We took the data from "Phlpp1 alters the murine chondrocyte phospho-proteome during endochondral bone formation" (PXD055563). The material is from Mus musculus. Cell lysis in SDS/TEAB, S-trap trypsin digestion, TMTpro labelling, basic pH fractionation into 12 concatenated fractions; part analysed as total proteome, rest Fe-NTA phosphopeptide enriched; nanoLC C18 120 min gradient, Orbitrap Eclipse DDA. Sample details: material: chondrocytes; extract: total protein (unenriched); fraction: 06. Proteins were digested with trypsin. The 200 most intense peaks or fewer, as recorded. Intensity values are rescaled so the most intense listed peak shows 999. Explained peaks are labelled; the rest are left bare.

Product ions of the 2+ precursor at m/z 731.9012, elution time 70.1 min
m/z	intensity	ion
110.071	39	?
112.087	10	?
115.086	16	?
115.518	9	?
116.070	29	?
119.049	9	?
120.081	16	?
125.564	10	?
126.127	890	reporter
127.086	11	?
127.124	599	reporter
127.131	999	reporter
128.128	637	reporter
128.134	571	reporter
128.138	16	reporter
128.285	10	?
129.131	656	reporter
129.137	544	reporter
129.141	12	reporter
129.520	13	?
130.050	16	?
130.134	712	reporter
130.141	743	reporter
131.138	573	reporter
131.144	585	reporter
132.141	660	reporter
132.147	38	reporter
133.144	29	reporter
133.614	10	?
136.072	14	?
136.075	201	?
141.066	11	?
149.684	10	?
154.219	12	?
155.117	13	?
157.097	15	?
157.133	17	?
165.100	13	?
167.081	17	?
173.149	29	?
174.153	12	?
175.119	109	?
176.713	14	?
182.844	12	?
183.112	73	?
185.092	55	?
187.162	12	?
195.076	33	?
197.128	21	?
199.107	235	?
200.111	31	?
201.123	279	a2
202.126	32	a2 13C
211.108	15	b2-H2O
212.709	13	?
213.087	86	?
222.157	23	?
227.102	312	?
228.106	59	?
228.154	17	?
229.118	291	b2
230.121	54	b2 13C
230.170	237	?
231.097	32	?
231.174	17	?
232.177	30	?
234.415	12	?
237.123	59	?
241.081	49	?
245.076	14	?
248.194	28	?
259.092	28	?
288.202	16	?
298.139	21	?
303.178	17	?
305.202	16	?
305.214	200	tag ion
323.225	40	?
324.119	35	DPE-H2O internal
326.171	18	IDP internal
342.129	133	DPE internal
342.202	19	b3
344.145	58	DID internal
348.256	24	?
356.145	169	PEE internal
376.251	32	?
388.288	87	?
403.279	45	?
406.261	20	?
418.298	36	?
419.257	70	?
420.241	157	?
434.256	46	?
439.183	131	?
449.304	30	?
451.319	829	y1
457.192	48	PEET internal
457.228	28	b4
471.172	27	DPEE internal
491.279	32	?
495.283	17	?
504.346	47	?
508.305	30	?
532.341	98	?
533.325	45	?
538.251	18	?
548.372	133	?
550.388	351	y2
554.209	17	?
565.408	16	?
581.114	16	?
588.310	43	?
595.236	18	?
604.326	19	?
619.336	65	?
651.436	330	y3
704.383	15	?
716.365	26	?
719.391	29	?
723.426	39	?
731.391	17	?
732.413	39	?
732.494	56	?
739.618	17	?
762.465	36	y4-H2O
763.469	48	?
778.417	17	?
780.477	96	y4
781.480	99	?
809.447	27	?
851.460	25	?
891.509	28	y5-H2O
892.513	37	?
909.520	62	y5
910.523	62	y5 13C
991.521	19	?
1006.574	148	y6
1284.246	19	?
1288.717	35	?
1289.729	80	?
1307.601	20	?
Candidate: IDIDPEETVK(tmtpro), probability 0.99
PTMs: a TMTpro tag on K10; Mass error: -0.6 ppm; Cleavages seen: 8 of 9; Measured neutral mass: 1461.788 Da